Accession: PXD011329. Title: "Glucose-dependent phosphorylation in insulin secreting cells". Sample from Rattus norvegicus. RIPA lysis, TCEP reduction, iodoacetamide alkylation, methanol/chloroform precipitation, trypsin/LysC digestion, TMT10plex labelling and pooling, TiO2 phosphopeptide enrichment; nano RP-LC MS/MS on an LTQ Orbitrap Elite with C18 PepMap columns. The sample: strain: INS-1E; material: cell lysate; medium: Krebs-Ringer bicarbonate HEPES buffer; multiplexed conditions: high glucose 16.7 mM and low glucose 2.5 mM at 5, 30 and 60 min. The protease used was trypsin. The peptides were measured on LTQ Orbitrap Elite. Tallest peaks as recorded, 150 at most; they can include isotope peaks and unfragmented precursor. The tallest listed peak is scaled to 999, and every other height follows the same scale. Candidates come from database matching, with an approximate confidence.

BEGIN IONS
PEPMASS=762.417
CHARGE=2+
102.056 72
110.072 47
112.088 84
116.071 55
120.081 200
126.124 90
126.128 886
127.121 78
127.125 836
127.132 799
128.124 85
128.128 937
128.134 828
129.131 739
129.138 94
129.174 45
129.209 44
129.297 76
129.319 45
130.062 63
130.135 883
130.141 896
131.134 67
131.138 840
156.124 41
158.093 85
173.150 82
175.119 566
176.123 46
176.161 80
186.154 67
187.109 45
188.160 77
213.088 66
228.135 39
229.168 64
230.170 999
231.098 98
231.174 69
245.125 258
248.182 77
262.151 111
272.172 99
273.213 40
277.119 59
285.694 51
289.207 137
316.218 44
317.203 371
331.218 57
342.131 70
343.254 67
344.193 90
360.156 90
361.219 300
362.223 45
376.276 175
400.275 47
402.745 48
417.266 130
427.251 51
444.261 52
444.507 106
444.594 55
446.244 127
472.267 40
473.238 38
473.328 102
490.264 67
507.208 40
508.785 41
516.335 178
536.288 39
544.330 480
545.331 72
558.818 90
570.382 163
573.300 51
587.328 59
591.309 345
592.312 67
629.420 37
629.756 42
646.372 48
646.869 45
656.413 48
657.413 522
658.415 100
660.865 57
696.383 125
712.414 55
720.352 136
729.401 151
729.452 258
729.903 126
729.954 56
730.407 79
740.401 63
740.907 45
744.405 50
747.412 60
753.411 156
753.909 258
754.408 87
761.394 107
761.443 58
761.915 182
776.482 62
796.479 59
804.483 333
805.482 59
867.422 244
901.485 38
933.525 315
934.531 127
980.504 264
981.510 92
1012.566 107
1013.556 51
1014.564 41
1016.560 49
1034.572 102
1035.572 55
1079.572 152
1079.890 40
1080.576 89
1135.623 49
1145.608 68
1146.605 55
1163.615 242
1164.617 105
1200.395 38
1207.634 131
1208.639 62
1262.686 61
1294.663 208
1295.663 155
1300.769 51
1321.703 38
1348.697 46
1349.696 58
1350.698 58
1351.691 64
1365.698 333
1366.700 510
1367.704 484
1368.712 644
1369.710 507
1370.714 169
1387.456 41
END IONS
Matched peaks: 175.119 is y1 +R | 262.151 is y2 +S | 361.219 is y3 +V | 490.264 is y4 +E | 591.309 is y5 +T | 720.352 is y6 +E | 867.422 is y7 +F | 980.504 is y8 +L | 1079.572 is y9 +V | 1207.634 is y10 +Q | 317.203 is b1 +[+229.1629]-S | 544.330 is b3 +QV | 657.413 is b4 +L | 804.483 is b5 +F | 933.525 is b6 +E | 1034.572 is b7 +T | 1163.615 is b8 +E | 1262.686 is b9 +V | 158.093 is y1-NH3 | 245.125 is y2-NH3 | 344.193 is y3-NH3 | 473.238 is y4-NH3 | 573.300 is y5-H2O | 427.251 is b2-H2O | 1016.560 is b7-H2O | 1145.608 is b8-H2O | 289.207 is a1 | 417.266 is a2 | 516.335 is a3 | 629.420 is a4 | 776.482 is a5 | 1135.623 is a8 | 753.411 is precursor-H2O 2+ | 753.909 is precursor-NH3 2+ | 187.109 is internal VS | 213.088 is internal ET-H2O | 228.135 is internal QV | 231.098 is internal ET | 277.119 is internal FE | 507.208 is internal FETE | 102.056 is Imm-E | 112.088 is Imm-R-NH3 | 120.081 is Imm-F | 230.170 is cleaved tag | 126.124 is tag reporter | 126.128 is tag reporter | 127.121 is tag reporter | 127.125 is tag reporter | 127.132 is tag reporter | 128.124 is tag reporter | 128.128 is tag reporter | 128.134 is tag reporter | 129.131 is tag reporter | 129.138 is tag reporter | 130.135 is tag reporter | 130.141 is tag reporter | 131.134 is tag reporter | 131.138 is tag reporter | 176.123 is y1 13C | 231.174 is cleaved tag 13C | 362.223 is y3 13C | 545.331 is b3 13C | 592.312 is y5 13C | 658.415 is b4 13C | 754.408 is precursor-NH3 2+ 13C | 805.482 is b5 13C | 934.531 is b6 13C | 981.510 is y8 13C | 1035.572 is b7 13C | 1080.576 is y9 13C | 1146.605 is b8-H2O 13C | 1164.617 is b8 13C | 1208.639 is y10 13C
ID: [+229.1629]-SQVLFETEVSR
Confidence: confident, 99%
Modified residues: a TMT 6/10/11-plex tag on the N-terminus | Molecular formula: C64[13C]4H111N16[15N]O22 | Theoretical neutral mass: 1522.8194 Da | Share of listed intensity explained: 69% | Bonds covered: 10 of 10 | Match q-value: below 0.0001 | Protein: Heat shock 70 kDa protein 13 (Hspa13, O35162) | Location: 357-367 | Organism: Rattus norvegicus